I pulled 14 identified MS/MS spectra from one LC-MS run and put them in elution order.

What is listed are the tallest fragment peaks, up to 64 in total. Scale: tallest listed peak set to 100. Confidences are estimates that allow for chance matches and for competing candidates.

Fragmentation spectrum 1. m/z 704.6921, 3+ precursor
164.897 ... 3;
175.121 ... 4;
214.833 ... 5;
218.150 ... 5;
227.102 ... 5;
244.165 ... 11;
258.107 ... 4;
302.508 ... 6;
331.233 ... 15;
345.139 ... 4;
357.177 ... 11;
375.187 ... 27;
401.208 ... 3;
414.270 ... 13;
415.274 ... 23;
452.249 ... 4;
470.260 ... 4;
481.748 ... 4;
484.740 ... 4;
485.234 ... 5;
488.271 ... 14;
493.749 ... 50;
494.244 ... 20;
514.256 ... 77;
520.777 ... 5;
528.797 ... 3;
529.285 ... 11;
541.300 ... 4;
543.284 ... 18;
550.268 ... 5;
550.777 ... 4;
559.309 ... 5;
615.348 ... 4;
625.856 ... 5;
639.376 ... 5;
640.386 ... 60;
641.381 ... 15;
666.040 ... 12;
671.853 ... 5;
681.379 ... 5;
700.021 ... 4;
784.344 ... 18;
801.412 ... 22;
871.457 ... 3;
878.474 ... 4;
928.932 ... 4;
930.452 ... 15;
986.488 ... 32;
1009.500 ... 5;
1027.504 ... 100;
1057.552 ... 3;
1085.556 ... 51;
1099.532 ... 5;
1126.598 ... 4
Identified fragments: int(PE) 227.102; y_2 244.165; int(AGE) 258.107; int(GEAS) 345.139; y_7^2 401.208; b_11-H2O^2 484.740; b_11-NH3^2 485.234; b_11^2 493.749; y_9^2 514.256; b_12^2 543.284; y_5 615.348; y_7 801.412; b_10 871.457; y_8 930.452; b_11 986.488; y_9-H2O 1009.500; y_9 1027.504; b_12 1085.556
Match: KKAGAGEASADVPEGEENKPK
Est. probability: 0.90
Explained intensity: 55%
Backbone bonds with an ion: 7 of 20
Protein: Methionine aminopeptidase 2 (100117535, A0A7M7G2S0)
Order not shown by the fragments: K1-A10, G15-E16, E17-K19, P20-K21

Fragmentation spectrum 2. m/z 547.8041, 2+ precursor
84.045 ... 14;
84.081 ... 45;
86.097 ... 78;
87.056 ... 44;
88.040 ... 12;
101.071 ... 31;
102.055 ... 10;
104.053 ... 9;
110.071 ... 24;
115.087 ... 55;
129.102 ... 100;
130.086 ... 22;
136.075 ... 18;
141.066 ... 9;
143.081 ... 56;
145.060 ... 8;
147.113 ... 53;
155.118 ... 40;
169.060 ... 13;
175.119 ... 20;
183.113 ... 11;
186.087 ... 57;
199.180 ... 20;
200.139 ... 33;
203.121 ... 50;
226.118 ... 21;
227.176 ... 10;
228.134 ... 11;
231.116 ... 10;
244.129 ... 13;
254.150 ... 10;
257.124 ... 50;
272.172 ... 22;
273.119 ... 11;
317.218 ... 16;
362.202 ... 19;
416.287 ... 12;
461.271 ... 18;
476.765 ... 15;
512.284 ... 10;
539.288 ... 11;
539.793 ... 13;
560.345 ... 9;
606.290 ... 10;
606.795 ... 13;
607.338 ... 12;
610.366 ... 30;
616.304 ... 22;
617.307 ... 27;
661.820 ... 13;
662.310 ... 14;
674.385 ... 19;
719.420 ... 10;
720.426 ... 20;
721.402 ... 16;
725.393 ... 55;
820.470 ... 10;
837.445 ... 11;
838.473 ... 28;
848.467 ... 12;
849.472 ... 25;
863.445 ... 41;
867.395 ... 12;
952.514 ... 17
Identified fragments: immonium K-NH3 84.081; immonium L/I 86.097; immonium N 87.056; immonium D 88.040; immonium H 110.071; a_2 115.087; y_1-H2O 129.102; y_1-NH3 130.086; b_2 143.081; y_1 147.113; b_3 257.124; y_3 317.218; y_4 416.287; y_9^2 476.765; y_10^2 512.284; precursor-NH3^2 539.288; precursor-NH3^2 iso1 539.793; y_6 610.366; y_7 725.393; y_8-H2O 820.470; y_8 838.473; y_9 952.514
Match: AANLDGHVGLK
Est. probability: 0.99
Explained intensity: 49%
Backbone bonds with an ion: 8 of 10
Protein: Cytochrome P450 (100117544, A0A7M6UP79)
Order not shown by the fragments: G6-H7, G9-L10

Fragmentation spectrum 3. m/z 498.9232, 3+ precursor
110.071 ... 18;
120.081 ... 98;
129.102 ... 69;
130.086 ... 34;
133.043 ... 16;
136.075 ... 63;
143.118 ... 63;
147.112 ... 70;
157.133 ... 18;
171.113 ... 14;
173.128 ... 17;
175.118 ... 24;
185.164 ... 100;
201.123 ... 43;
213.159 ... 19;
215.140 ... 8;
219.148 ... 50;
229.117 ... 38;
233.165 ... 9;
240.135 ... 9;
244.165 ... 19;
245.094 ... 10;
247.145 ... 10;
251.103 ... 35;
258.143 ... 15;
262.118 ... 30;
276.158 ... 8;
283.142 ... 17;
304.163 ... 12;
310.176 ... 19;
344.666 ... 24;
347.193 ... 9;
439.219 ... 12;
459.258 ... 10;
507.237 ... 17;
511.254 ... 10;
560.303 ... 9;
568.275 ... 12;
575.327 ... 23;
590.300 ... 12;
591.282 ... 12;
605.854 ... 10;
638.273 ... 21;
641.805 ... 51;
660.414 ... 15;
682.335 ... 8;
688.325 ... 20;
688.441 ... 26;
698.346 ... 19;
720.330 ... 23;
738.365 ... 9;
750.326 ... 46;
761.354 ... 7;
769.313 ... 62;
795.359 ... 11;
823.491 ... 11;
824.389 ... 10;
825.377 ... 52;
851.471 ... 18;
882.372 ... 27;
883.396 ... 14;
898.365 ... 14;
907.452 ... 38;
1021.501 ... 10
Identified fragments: immonium F 120.081; y_1-H2O 129.102; y_1-NH3 130.086; immonium Y 136.075; y_1 147.112; a_2 185.164; b_2 213.159; y_2-H2O 258.143; y_2 276.158; y_3 439.219; y_8^2 511.254; y_9^2 568.275; y_10^2 641.805; y_5 682.335; y_11^2 698.346; y_7 907.452; y_8 1021.501
Match: VIFNNPQKDYEK
Est. probability: 0.99
Explained intensity: 39%
Backbone bonds with an ion: 9 of 11
Protein: NADH dehydrogenase [ubiquinone] 1 beta subcomplex subunit 5, mitochondrial (100120964, A0A7M6UFS4)
Order not shown by the fragments: P6-Q7, K8-D9

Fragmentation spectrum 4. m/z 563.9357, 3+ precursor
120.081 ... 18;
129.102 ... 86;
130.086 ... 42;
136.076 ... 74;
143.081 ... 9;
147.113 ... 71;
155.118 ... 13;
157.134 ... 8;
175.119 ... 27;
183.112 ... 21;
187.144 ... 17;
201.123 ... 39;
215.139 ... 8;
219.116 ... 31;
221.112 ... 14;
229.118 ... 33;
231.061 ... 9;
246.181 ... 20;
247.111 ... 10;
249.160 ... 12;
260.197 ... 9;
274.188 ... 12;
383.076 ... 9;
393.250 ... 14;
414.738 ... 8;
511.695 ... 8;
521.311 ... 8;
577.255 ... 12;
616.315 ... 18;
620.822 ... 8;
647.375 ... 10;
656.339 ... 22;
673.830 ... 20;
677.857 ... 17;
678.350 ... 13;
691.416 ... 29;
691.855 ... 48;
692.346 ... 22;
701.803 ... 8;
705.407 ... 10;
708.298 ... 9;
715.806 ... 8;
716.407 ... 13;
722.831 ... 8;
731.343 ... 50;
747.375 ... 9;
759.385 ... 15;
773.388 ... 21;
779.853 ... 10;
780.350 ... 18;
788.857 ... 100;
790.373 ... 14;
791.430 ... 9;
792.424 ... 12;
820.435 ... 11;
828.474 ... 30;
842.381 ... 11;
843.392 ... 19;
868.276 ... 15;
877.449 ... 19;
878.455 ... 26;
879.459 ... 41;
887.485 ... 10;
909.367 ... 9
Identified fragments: immonium F 120.081; y_1-H2O 129.102; y_1-NH3 130.086; y_1 147.113; a_2 201.123; b_2 229.118; y_2 246.181; y_3 393.250; y_7^2 414.738; y_4 521.311; y_10^2 616.315; y_11^2 673.830; y_6 691.416; y_12-NH3^2 722.831; y_12^2 731.343; y_13-H2O^2 779.853; y_13-NH3^2 780.350; y_13^2 788.857; y_7 828.474
Match: IDDDC(+57.02)DKHGIQFVK
Est. probability: 0.99
Explained intensity: 46%
Backbone bonds with an ion: 10 of 13
Protein: Thioredoxin domain-containing protein (100118209, A0A7M7H2L4)
Order not shown by the fragments: C5-K7, G9-I10

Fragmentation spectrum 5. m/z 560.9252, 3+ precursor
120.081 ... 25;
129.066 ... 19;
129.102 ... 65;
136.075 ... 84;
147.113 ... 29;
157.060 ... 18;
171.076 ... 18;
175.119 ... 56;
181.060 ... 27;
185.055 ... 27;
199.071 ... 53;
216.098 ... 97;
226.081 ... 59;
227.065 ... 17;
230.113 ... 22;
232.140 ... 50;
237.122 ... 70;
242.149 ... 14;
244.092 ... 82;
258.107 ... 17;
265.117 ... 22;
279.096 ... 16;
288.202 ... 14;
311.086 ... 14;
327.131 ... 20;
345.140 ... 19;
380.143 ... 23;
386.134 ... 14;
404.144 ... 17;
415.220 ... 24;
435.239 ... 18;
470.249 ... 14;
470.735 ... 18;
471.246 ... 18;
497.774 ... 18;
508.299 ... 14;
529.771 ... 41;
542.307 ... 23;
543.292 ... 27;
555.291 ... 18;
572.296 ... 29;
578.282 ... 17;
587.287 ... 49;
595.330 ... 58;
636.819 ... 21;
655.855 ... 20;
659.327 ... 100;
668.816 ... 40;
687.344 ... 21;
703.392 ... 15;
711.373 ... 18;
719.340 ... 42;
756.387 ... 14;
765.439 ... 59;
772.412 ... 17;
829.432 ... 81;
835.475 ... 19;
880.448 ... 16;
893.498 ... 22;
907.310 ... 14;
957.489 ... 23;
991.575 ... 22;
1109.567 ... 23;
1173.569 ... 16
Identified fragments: immonium Y 136.075; y_1 175.119; a_2 216.098; b_2-H2O 226.081; b_2-NH3 227.065; int(TQ) 230.113; int(TY-CO) 237.122; b_2 244.092; int(TY) 265.117; int(YD) 279.096; y_2 288.202; b_3-H2O 327.131; b_3 345.140; int(TYD) 380.143; y_7^2 415.220; y_3 435.239; y_8-H2O^2 470.249; y_8-NH3^2 470.735; y_9-CH4SO^2 497.774; y_4-CH4SO 508.299; y_9^2 529.771; y_10-CH4SO^2 555.291; y_4 572.296; y_10-H2O^2 578.282; y_10^2 587.287; y_5-CH4SO 595.330; y_11-CH4SO^2 636.819; y_5 659.327; y_11^2 668.816; y_12-CH4SO^2 687.344; y_12^2 719.340; y_7-CH4SO 765.439; y_6 772.412; y_7 829.432; y_8-CH4SO 893.498; y_8 957.489; y_10-CH4SO 1109.567; y_10 1173.569
Match: NETYDTQGISHM(+15.99)LR
Est. probability: 0.99
Explained intensity: 69%
Backbone bonds with an ion: 12 of 13
Protein: Cytochrome b-c1 complex subunit 2, mitochondrial (100124277, A0A7M6UFT2)
Order not shown by the fragments: N1-E2

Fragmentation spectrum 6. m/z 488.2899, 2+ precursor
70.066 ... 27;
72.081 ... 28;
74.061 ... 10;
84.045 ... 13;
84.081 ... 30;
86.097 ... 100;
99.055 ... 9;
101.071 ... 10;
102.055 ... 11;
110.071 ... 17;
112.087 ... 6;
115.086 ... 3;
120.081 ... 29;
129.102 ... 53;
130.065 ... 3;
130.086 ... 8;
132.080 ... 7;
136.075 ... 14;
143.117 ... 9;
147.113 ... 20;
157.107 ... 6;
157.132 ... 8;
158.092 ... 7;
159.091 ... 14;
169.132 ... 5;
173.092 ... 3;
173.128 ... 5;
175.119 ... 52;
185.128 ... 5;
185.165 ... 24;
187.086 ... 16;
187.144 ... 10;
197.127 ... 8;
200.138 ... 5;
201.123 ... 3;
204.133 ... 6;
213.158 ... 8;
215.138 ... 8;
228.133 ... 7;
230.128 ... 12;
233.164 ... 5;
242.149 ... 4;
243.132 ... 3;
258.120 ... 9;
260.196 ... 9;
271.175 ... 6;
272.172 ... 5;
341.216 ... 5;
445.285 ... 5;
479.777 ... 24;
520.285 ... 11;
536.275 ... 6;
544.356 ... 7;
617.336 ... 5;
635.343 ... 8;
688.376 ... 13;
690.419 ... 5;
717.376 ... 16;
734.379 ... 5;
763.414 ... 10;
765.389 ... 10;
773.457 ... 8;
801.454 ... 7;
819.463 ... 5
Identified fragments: immonium E-H2O 84.045; immonium L/I 86.097; immonium E 102.055; immonium R-NH3 112.087; immonium F 120.081; y_1-H2O 157.107; y_1-NH3 158.092; y_1 175.119; y_2-NH3 271.175; precursor-NH3^2 479.777; b_5 617.336; b_6 688.376; y_6 690.419; a_7 773.457; b_7 801.454; y_7 819.463
Match: REIAFAIR
Est. probability: 0.99
Explained intensity: 37%
Backbone bonds with an ion: 5 of 7
Order not shown by the fragments: I3-F5

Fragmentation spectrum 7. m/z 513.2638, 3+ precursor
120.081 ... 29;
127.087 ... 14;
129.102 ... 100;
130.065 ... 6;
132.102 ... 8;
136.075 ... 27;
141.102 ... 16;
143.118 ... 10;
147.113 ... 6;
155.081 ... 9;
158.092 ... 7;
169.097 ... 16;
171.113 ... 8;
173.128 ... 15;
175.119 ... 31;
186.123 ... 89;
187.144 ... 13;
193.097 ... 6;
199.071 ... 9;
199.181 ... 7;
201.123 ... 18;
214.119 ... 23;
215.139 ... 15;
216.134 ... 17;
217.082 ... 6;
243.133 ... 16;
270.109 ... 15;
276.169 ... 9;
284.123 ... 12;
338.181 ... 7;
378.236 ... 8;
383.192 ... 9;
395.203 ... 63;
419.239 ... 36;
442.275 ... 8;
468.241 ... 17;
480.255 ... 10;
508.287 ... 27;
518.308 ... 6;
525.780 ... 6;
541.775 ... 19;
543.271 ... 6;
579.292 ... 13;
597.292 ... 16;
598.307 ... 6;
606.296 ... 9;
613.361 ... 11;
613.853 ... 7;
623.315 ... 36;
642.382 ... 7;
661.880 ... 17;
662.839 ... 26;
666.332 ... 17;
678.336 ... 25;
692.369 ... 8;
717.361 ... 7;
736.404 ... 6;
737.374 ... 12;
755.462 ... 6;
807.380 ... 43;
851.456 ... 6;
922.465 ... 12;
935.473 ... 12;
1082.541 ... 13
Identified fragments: immonium F 120.081; y_1-NH3 158.092; y_1 175.119; a_2 186.123; b_2 214.119; y_3 419.239; y_7^2 468.241; y_4 518.308; y_8^2 541.775; y_9-H2O^2 597.292; y_9^2 606.296; y_10^2 662.839; y_5 678.336; y_6 807.380; y_7 935.473; y_8 1082.541
Match: NVIEFKEC(+57.02)VPFR
Est. probability: 0.99
Explained intensity: 37%
Backbone bonds with an ion: 9 of 11
Protein: Large ribosomal subunit protein uL22 (100118206, A0A7M7HJN3)
Order not shown by the fragments: N1-V2, P10-F11

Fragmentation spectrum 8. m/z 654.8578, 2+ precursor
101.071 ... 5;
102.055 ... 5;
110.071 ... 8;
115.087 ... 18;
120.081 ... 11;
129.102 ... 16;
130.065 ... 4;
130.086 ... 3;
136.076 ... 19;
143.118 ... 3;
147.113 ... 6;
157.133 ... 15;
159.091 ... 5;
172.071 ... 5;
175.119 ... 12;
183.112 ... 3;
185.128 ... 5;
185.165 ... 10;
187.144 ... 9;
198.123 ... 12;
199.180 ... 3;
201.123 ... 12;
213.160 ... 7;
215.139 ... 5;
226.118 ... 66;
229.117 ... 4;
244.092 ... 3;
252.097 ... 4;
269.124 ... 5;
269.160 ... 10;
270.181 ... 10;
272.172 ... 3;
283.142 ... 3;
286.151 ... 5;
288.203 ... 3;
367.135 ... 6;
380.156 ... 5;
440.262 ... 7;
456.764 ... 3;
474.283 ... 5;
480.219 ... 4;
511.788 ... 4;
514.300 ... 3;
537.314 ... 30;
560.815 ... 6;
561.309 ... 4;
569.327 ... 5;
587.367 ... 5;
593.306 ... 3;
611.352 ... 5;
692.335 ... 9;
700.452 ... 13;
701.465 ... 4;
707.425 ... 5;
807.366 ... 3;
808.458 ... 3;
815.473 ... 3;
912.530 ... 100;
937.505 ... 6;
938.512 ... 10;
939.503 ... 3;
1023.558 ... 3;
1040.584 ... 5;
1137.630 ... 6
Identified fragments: immonium Q 101.071; immonium W 159.091; b_2 172.071; y_1 175.119; b_3-NH3 252.097; b_3 269.124; y_2 288.203; b_4-NH3 380.156; y_7^2 456.764; y_3 474.283; y_8-H2O^2 511.788; y_9-NH3^2 560.815; y_9^2 569.327; y_4 587.367; y_5 700.452; y_6 815.473; y_7 912.530; y_8-NH3 1023.558; y_8 1040.584; y_9 1137.630
Match: GNPQPDIIWIR
Est. probability: 0.99
Explained intensity: 35%
Backbone bonds with an ion: 9 of 10
Order not shown by the fragments: G1-N2

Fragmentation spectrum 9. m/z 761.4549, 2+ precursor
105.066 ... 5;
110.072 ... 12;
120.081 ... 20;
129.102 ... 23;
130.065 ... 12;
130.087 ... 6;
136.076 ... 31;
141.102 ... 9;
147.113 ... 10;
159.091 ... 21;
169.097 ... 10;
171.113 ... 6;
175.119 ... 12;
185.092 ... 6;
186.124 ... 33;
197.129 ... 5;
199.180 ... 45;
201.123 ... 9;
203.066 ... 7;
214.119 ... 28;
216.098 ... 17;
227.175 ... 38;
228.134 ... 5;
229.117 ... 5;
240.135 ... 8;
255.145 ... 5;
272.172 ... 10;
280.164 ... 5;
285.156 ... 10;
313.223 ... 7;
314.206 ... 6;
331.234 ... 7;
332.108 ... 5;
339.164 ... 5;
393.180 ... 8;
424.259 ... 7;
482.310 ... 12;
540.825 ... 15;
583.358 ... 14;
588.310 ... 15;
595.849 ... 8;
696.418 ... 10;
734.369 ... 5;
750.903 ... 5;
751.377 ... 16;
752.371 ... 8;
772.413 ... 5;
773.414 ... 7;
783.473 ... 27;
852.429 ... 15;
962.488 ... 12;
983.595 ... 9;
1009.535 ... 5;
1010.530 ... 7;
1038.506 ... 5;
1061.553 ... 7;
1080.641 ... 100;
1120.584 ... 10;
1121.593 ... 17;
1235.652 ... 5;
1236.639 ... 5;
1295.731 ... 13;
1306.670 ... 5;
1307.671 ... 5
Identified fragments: y_1 175.119; a_2 199.180; b_2 227.175; y_2-NH3 255.145; y_2 272.172; b_3 314.206; b_4-H2O 424.259; y_4 482.310; y_10^2 540.825; y_5 583.358; y_11-H2O^2 595.849; y_7 783.473; y_9 983.595; y_10 1080.641; y_12 1295.731
Match: LLSQPSISITPLPR
Est. probability: 0.99
Explained intensity: 39%
Backbone bonds with an ion: 9 of 13
Order not shown by the fragments: S6-I7, S8-I9, P11-L12

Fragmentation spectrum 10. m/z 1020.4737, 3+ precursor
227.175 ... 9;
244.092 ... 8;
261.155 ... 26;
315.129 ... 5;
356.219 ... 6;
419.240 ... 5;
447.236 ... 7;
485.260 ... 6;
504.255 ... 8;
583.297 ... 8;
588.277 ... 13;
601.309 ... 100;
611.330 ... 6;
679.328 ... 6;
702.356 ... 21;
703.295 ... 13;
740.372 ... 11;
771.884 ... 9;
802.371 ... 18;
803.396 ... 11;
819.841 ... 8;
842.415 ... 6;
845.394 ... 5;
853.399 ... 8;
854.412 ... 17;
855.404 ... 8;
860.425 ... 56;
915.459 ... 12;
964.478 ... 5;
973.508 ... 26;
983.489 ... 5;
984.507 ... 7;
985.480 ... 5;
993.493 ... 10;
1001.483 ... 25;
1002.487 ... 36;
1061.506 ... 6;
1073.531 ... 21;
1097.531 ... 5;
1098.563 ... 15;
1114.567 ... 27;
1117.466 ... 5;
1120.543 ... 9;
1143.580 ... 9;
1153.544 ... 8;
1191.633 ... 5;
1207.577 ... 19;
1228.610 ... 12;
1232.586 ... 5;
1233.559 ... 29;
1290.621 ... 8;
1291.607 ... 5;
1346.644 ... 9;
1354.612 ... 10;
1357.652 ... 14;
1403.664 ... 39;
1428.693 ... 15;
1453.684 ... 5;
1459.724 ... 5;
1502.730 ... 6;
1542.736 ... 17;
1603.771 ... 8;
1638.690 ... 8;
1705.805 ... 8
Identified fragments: int(EN) 244.092; y_3 261.155; int(NEA) 315.129; y_4 447.236; y_5 504.255; y_6 601.309; b_6 611.330; b_12^2 679.328; y_7 702.356; b_7 740.372; y_8 803.396; y_9-H2O 842.415; b_15^2 853.399; b_8 854.412; y_9 860.425; y_10 973.508; b_9 1001.483; b_10-NH3 1097.531; b_10 1114.567; y_11 1120.543; y_12-CH4SO 1143.580; y_12 1207.577; b_11 1228.610; y_13-CH4SO 1290.621; y_13 1354.612; b_12 1357.652; b_13 1428.693; y_14-CH4SO 1453.684; b_14 1542.736; b_15 1705.805
Match: GVFHGLENFINEANYM(+15.99)SM(+15.99)IGTTPGWGGK
Est. probability: 0.99
Explained intensity: 58%
Backbone bonds with an ion: 20 of 27
Protein: glutamate dehydrogenase [NAD(P)(+)] (100123602, A0A7M7GH58)
Order not shown by the fragments: G1-L6, G26-K28

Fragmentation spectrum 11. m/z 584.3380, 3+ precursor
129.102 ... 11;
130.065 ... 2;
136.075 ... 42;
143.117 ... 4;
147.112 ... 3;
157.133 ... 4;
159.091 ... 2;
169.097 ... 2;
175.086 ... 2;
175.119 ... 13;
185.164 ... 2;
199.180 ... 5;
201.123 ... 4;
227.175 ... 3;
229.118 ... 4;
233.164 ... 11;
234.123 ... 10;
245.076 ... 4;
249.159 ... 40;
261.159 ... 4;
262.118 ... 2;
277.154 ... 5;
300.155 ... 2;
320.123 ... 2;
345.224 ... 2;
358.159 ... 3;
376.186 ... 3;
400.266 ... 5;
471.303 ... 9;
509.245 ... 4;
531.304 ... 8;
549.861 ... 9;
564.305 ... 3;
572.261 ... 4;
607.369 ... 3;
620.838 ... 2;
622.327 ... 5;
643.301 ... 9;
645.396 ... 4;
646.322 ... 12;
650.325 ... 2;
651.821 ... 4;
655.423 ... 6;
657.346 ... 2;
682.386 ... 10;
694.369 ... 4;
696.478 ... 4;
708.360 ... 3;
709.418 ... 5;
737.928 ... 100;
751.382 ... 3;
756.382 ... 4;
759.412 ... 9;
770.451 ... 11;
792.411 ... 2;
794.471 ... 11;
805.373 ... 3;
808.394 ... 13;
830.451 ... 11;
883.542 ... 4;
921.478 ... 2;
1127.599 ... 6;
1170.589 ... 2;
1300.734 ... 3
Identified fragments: immonium Y 136.075; y_1 175.119; a_2 249.159; int(GGF) 262.118; b_2 277.154; int(GFD) 320.123; y_9^2 549.861; y_10^2 607.369; y_6 696.478; y_12^2 709.418; y_13^2 737.928; y_14^2 794.471
Match: YIGGFDFVRPVIVLR
Est. probability: 0.99
Explained intensity: 48%
Backbone bonds with an ion: 7 of 14
Protein: Cytochrome P450 (100113564, A0A7M6UFX9)
Order not shown by the fragments: G4-F5, F7-R9, P10-L14
Probably mixed in: HNSLGLEGIAIDWIGR [z=3] - y_3 345.224; b_5 509.245; y_4 531.304; b_6 622.327; y_6 759.412; b_8 808.394; y_7 830.451; b_9 921.478

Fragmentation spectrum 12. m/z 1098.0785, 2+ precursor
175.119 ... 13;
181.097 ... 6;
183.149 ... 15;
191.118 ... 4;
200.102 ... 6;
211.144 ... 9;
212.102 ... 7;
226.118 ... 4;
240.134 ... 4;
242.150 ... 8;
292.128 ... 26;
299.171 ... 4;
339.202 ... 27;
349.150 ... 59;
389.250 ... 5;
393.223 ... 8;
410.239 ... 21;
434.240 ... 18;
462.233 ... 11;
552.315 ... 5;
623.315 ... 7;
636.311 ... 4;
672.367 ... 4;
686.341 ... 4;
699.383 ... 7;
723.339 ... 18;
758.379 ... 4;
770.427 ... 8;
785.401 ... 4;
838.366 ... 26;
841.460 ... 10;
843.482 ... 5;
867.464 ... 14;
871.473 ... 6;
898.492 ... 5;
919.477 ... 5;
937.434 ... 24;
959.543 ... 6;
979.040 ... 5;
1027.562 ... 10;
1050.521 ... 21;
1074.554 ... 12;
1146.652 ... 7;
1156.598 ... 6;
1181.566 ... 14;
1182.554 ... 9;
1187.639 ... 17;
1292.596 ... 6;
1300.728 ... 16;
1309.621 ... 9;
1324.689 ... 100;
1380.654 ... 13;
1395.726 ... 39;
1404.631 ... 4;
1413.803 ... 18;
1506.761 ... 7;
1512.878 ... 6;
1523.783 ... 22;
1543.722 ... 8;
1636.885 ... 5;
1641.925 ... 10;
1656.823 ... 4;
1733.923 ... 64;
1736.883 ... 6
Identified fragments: y_1 175.119; int(LP-CO) 183.149; int(QA) 200.102; int(LP) 211.144; int(APA) 240.134; int(IQ) 242.150; b_2 292.128; int(QGL) 299.171; int(PIQ) 339.202; b_3 349.150; y_3 389.250; int(PIQA) 410.239; a_4 434.240; b_4 462.233; y_4 552.315; b_6 672.367; y_5 699.383; y_6 770.427; y_7 841.460; y_16^2 867.464; b_8 871.473; y_9 1027.562; y_10 1156.598; y_12 1324.689; y_13 1395.726; y_14-NH3 1506.761; y_14 1523.783; y_15 1636.885; y_16 1733.923
Match: YQGLPIQAPAESVAAFYTLR
Est. probability: 0.99
Explained intensity: 62%
Backbone bonds with an ion: 15 of 19
Protein: Nuclear pore protein (100123536, A0A7M7G7Q7)
Order not shown by the fragments: Y1-Q2, P9-A10, S12-V13, T18-L19

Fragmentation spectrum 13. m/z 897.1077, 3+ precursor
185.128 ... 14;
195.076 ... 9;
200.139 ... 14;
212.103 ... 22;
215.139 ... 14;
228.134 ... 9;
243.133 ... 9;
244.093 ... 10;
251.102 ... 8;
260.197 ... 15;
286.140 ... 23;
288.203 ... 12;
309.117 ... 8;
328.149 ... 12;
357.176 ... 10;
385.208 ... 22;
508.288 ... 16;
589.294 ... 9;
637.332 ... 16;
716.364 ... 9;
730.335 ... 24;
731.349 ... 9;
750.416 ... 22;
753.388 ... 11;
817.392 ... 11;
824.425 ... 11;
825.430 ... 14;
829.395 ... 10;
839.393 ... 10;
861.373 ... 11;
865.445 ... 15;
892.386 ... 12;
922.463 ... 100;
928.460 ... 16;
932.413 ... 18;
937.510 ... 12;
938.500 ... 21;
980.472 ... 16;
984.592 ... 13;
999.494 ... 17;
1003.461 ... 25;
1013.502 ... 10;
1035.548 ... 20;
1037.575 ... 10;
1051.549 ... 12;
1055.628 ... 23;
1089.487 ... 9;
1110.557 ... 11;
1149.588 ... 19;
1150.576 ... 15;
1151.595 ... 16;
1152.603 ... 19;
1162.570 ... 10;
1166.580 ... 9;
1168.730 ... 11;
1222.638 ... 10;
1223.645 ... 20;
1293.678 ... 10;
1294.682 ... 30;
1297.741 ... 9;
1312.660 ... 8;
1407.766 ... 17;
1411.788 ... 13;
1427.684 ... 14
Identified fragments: b_2 185.128; int(IGD) 286.140; y_2 288.203; b_4 385.208; y_4 508.288; y_5 637.332; y_6 750.416; b_8 829.395; y_7 865.445; y_8 922.463; b_9 928.460; b_10 999.494; y_9 1035.548; y_10 1149.588; b_11 1162.570; y_11 1312.660; y_12 1427.684
Match: ALAELDSEVAYVDYNIGDIEGYIR as its M+1 isotope
Est. probability: 0.90
Explained intensity: 36%
Backbone bonds with an ion: 16 of 23
Order not shown by the fragments: A1-L2, A3-E4, L5-E8, G21-Y22, I23-R24

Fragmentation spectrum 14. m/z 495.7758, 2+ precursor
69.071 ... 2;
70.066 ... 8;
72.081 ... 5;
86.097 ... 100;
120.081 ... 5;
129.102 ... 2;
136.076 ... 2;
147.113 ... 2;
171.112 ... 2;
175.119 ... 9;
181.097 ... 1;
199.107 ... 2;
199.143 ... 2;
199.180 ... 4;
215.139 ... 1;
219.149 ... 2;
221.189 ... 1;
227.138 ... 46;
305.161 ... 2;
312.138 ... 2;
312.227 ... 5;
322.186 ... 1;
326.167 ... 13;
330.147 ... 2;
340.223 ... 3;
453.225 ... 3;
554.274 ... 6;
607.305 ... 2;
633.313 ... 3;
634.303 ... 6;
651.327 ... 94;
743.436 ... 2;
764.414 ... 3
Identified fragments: immonium P 70.066; immonium L/I 86.097; immonium F 120.081; int(PT-CO) 171.112; y_1 175.119; int(PT-H2O) 181.097; int(PT) 199.107; a_2 199.143; b_2 227.138; y_2-NH3 305.161; int(PTM-H2O) 312.138; a_3 312.227; y_2 322.186; y_5^2 326.167; int(PTM) 330.147; b_3 340.223; y_3 453.225; y_4 554.274; y_5-H2O 633.313; y_5-NH3 634.303; y_5 651.327; y_6 764.414
Match: (+42.01)-ALIPTMFR
Est. probability: 0.99
Explained intensity: 92%
Backbone bonds with an ion: 6 of 7
Protein: SHSP domain-containing protein (100114572, A0A7M7QS06)
Order not shown by the fragments: A1-L2

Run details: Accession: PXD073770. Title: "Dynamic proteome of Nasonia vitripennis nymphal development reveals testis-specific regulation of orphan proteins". The biological material was derived from Nasonia vitripennis. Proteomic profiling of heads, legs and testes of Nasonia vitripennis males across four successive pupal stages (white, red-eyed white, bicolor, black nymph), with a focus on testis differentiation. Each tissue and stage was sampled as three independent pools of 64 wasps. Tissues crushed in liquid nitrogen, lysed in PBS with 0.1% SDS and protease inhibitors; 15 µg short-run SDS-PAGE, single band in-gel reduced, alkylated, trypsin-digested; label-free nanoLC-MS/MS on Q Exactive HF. Digestion enzyme: trypsin. Data acquired on Q Exactive HF.